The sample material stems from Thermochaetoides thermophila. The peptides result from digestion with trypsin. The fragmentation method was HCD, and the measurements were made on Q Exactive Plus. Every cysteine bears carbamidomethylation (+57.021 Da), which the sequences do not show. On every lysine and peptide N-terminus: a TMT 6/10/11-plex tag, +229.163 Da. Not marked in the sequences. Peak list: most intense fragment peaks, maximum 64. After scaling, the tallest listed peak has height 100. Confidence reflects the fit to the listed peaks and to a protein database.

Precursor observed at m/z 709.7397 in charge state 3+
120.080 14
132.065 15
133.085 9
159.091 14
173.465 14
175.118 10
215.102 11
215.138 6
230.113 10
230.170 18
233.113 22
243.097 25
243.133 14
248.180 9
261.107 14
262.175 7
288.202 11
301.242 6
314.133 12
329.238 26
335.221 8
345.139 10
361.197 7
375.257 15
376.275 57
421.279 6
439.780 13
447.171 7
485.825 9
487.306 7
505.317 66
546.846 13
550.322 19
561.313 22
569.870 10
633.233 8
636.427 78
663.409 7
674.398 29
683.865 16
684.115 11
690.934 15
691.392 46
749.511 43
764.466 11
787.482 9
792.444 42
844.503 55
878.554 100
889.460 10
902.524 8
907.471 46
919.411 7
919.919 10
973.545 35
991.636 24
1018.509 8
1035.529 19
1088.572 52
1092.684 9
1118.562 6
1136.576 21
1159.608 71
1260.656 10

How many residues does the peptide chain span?
Number of residues: 14.

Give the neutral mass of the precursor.
The m/z less the proton mass (1.00728), all multiplied by 3, is 2126.197 Da.

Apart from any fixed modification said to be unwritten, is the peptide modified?
No.

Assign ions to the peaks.
376.275 → y1
505.317 → y2
691.392 → y3
792.444 → y4
907.471 → y5
1035.529 → y6
1136.576 → y7
329.238 → b1
636.427 → b4
749.511 → b5
878.554 → b6
991.636 → b7
1092.684 → b8
487.306 → y2-H2O
889.460 → y5-H2O
1018.509 → y6-NH3
1118.562 → y7-H2O
301.242 → a1
215.138 → int. IT
230.113 → int. TQ
243.133 → int. LE
345.139 → int. TQD
421.279 → int. PPLL
550.322 → int. PPLLE
663.409 → int. PPLLEI
159.091 → W immonium
230.170 → whole tag

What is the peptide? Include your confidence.
VPPLLEITQDTWEK
Conf.: 99%
Other candidates: none

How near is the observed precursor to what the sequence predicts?
That is an error of -2.6 ppm, since the calculated m/z is 709.7416.

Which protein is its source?
Thioredoxin domain-containing protein (CTHT_0038460, G0S8L0, Chaetomium thermophilum), residues 36 to 49.